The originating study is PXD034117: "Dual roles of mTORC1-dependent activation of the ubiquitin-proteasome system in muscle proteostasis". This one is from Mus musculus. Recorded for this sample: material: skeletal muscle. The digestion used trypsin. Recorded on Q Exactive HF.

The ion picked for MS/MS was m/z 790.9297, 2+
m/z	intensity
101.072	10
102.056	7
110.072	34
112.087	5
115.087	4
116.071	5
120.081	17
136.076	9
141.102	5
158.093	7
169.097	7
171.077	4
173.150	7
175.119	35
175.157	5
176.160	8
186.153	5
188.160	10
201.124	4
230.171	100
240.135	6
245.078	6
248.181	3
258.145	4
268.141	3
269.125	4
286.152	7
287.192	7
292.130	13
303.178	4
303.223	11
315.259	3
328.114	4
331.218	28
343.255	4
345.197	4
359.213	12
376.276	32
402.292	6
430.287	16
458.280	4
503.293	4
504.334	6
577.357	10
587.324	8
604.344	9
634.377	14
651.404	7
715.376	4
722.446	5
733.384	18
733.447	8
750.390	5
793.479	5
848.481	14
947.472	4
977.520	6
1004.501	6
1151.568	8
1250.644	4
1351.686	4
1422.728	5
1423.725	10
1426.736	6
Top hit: [TMT6plex]-TVFGVDETSLQR
Confidence: confident, 99%
Next best: n/a
Calculated monoisotopic mass: 1579.8409 Da | Error: +2.5 ppm | Bonds covered: 10 of 11 | From protein: Interferon-inducible GTPase 1 (Iigp1, Q9QZ85) | Position in protein: 318-329 | Taxon: Mus musculus | Neutral mass: 1579.845 Da | Residues the ladder does not order: S9-L10
Identified fragments:
101.072	10	immonium Q
102.056	7	immonium E
110.072	34	unknown
112.087	5	immonium R-NH3
115.087	4	unknown
116.071	5	unknown
120.081	17	immonium F
136.076	9	unknown
141.102	5	unknown
158.093	7	y1-NH3
169.097	7	unknown
171.077	4	unknown
173.150	7	unknown
175.119	35	y1
175.157	5	unknown
176.160	8	unknown
186.153	5	unknown
188.160	10	unknown
201.124	4	unknown
230.171	100	tag ion
240.135	6	unknown
245.078	6	unknown
248.181	3	unknown
258.145	4	unknown
268.141	3	unknown
269.125	4	unknown
286.152	7	y2-NH3
287.192	7	unknown
292.130	13	unknown
303.178	4	y2
303.223	11	a1
315.259	3	unknown
328.114	4	unknown
331.218	28	b1
343.255	4	unknown
345.197	4	unknown
359.213	12	unknown
376.276	32	unknown
402.292	6	a2
430.287	16	b2
458.280	4	unknown
503.293	4	y4
504.334	6	unknown
577.357	10	b3
587.324	8	unknown
604.344	9	y5
634.377	14	b4
651.404	7	unknown
715.376	4	y6-H2O
722.446	5	unknown
733.384	18	y6
733.447	8	b5
750.390	5	unknown
793.479	5	unknown
848.481	14	b6
947.472	4	y8
977.520	6	b7
1004.501	6	y9
1151.568	8	y10
1250.644	4	y11
1351.686	4	unknown
1422.728	5	unknown
1423.725	10	unknown
1426.736	6	unknown